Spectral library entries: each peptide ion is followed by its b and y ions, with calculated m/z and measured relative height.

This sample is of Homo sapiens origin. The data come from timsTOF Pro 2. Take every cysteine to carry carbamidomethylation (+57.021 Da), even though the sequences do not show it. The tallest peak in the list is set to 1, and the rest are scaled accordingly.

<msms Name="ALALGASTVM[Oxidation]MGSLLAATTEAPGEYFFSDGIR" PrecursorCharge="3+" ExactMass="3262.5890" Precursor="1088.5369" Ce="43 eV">
<mz_array>497.308 644.304 679.822 685.388 784.456 841.420 916.429 931.492 1004.484 1062.532 1206.586 1287.600</mz_array>
<intensity_array>1.000 0.897 0.838 0.632 0.294 0.382 0.661 0.691 0.691 0.661 0.382 0.808</intensity_array>
<label>"b6" "y11++" "y12++" "b8" "b9" "y7" "y17++" "b10" "y8" "b11" "b13" "y11"</label>
</msms>

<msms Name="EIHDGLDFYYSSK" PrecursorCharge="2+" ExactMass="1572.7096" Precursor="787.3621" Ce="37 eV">
<mz_array>234.145 321.177 380.193 484.240 495.220 552.241 647.304 665.325 780.352 794.372 909.399 1079.504 1090.484 1194.531 1331.590</mz_array>
<intensity_array>0.952 0.437 1.000 0.825 0.262 0.534 0.388 0.602 0.437 0.447 0.738 0.689 0.311 0.417 0.408</intensity_array>
<label>"y2" "y3" "b3" "y4" "b4" "b5" "y5" "b6" "b7" "y6" "y7" "y9" "b9" "y10" "y11"</label>
</msms>

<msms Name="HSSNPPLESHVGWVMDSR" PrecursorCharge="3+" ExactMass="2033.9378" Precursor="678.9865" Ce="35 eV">
<mz_array>262.151 312.130 377.178 426.173 508.218 523.226 543.752 543.761 587.277 593.286 607.287 621.797 714.836 756.867 793.366 805.393 850.388 862.405 862.415 887.404 905.931 949.437 949.447 949.456 1086.496 1086.515</mz_array>
<intensity_array>0.593 0.687 0.483 0.525 0.491 0.169 0.636 0.890 0.695 0.907 0.517 0.678 0.458 0.551 0.619 1.000 0.695 0.153 0.704 0.407 0.517 0.517 0.661 0.508 0.508 0.322</intensity_array>
<label>"y2" "b3" "y3" "b4" "y4" "b5" "b10++" "y9++" "y10++" "b11++" "y5" "b12++" "b13++" "y13++" "y6" "y14++" "y7" "b8" "y15++" "b16++" "y16++" "b9" "y17++" "y8" "b10" "y9"</label>
</msms>

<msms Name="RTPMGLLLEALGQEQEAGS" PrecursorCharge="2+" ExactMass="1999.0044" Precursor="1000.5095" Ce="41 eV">
<mz_array>363.151 491.210 620.252 656.355 748.311 769.439 805.332 882.523 918.416 989.453 1011.566 1082.603 1195.687 1231.580 1252.708 1509.809 1637.868</mz_array>
<intensity_array>0.645 1.000 0.487 0.276 0.763 0.710 0.474 0.421 0.974 0.750 0.368 0.619 0.355 0.118 0.619 0.790 0.197</intensity_array>
<label>"y4" "y5" "y6" "b6" "y7" "b7" "y8" "b8" "y9" "y10" "b9" "b10" "b11" "y12" "b12" "b14" "b15"</label>
</msms>

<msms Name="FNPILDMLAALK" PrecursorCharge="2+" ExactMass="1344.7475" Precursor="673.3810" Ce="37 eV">
<mz_array>260.197 262.119 331.234 402.271 515.355 646.396 761.423 874.507 987.591 1084.643</mz_array>
<intensity_array>0.521 0.837 0.929 0.623 0.449 0.561 1.000 0.612 0.439 0.500</intensity_array>
<label>"y2" "b2" "y3" "y4" "y5" "y6" "y7" "y8" "y9" "y10"</label>
</msms>

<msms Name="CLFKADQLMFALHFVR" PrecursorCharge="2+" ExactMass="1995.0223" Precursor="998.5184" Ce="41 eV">
<mz_array>558.315 735.349 863.408 976.492 1020.545 1133.629 1261.687 1447.751 1575.781</mz_array>
<intensity_array>1.000 0.454 0.284 0.567 0.958 0.177 0.447 0.071 0.156</intensity_array>
<label>"y4" "b6" "b7" "b8" "y8" "y9" "y10" "y12" "b13"</label>
</msms>

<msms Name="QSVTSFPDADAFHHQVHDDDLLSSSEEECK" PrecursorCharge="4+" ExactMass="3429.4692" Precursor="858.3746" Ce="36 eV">
<mz_array>307.143 315.166 503.246 650.314 694.271 702.315 781.303 832.341 868.335 881.875 955.367 1119.495 1156.498 1249.530 1526.616</mz_array>
<intensity_array>0.583 0.322 0.643 0.631 0.405 0.512 0.750 0.881 0.536 1.000 0.798 0.917 0.405 0.571 0.428</intensity_array>
<label>"y2" "b3" "b5" "b6" "y5" "b13++" "y6" "y14++" "y7" "y15++" "y8" "b11" "y19++" "y21++" "y13"</label>
</msms>